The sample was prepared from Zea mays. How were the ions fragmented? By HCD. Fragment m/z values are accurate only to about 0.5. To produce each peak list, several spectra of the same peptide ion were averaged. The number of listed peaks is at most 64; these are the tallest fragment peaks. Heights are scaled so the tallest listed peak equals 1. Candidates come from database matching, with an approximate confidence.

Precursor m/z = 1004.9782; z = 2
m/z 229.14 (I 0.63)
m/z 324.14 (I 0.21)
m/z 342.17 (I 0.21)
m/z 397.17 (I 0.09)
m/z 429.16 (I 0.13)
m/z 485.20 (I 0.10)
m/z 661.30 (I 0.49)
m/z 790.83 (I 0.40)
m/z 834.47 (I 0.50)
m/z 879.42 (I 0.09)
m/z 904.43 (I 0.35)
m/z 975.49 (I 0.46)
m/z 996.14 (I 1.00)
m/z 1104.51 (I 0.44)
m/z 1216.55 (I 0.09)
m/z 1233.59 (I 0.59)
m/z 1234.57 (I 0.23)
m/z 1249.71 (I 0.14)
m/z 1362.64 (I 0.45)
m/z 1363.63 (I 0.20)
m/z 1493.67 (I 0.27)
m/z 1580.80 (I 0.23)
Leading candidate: EVLSSMEEEADKLSGSAAR
How sure: confident
Modifications: none | Chemical formula: C81H137N23O34S | Monoisotopic mass: 2007.9419 Da | Backbone bonds with an ion: 10 of 18 | Stretches of unproven order: E1-V2, D11-K12, L13-R19
What each peak is:
m/z 229.14 (I 0.63) [b2]
m/z 324.14 (I 0.21) [b3-H2O]
m/z 342.17 (I 0.21) [b3]
m/z 397.17 (I 0.09) [?]
m/z 429.16 (I 0.13) [b4]
m/z 485.20 (I 0.10) [?]
m/z 661.30 (I 0.49) [y7]
m/z 790.83 (I 0.40) [y15²⁺]
m/z 834.47 (I 0.50) [y16²⁺]
m/z 879.42 (I 0.09) [?]
m/z 904.43 (I 0.35) [y9]
m/z 975.49 (I 0.46) [y10]
m/z 996.14 (I 1.00) [parent-H2O²⁺]
m/z 1104.51 (I 0.44) [y11]
m/z 1216.55 (I 0.09) [y12-NH3]
m/z 1233.59 (I 0.59) [y12]
m/z 1234.57 (I 0.23) [y12 isotope]
m/z 1249.71 (I 0.14) [?]
m/z 1362.64 (I 0.45) [y13]
m/z 1363.63 (I 0.20) [y13 isotope]
m/z 1493.67 (I 0.27) [y14]
m/z 1580.80 (I 0.23) [y15]